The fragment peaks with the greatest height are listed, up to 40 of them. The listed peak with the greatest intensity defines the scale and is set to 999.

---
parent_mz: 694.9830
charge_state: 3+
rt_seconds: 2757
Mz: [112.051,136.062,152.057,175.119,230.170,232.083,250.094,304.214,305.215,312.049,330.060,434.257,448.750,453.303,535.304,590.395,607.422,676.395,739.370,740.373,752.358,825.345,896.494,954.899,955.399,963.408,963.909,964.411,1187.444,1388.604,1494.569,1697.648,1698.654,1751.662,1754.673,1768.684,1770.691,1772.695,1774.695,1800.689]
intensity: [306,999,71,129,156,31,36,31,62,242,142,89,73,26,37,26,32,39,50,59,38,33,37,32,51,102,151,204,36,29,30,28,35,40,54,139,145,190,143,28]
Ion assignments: y1 = 175.119, y2(2+) = 304.214, intact tag = 305.215, b1 = 434.257, y4(2+) = 448.750, b2 = 535.304, y2-NH3 = 590.395, y2 = 607.422, b4 = 752.358, y10(2+) = 825.345, y4 = 896.494, b7 = 1187.444, y8 = 1388.604
Top hit: [TMTpro]-ETC[Carbamidomethyl]GC[Carbamidomethyl]C[Carbamidomethyl]DC[Carbamidomethyl]EK[TMTpro]R
How sure: 0.90
Modifications: a TMTpro tag on the N-terminus, carbamidomethylation on C3, carbamidomethylation on C5, carbamidomethylation on C6, carbamidomethylation on C8 and a TMTpro tag on K10 | Theoretical neutral mass: 2081.9248 Da | Mass error: +1.1 ppm | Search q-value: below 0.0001 | Taxon: Homo sapiens | Measured neutral mass: 2081.927 Da

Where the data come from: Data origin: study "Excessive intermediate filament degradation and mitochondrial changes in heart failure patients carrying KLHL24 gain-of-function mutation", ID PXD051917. In terms of species, the sample is from Homo sapiens. Protease used: trypsin. Run on Orbitrap Exploris 480, fragmented with HCD.